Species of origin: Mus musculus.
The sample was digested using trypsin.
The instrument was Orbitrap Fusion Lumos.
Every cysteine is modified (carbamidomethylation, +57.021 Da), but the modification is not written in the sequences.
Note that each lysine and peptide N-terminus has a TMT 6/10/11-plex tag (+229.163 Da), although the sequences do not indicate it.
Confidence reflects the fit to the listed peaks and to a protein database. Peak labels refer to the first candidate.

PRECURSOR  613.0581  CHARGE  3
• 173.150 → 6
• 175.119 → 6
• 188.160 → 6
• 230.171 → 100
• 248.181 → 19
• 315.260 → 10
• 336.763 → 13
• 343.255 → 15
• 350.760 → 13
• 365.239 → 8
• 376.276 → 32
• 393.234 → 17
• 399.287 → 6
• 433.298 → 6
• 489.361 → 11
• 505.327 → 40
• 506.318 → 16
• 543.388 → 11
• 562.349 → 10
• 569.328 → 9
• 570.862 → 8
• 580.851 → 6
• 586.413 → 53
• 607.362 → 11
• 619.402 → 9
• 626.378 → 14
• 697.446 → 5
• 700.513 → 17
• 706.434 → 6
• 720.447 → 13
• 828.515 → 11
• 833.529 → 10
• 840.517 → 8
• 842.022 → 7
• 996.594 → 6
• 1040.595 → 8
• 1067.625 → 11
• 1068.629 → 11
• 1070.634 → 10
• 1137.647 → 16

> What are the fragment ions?
376.276 (y1) | 489.361 (y2) | 586.413 (y3) | 828.515 (y5) | 1040.595 (y7) | 1137.647 (y8) | 569.328 (y8²⁺) | 343.255 (b1) | 700.513 (b2) | 350.760 (b2²⁺) | 399.287 (b3²⁺) | 505.327 (b5²⁺) | 562.349 (b6²⁺) | 626.378 (b7²⁺) | 697.446 (y4-NH3) | 315.260 (a1) | 230.171 (cleaved tag)

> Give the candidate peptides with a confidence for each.
LKPPDNQPLK
Reliability: very high, 99%

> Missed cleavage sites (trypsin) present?
No missed sites.

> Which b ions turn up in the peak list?
b1, b2, b3, b5, b6 and b7.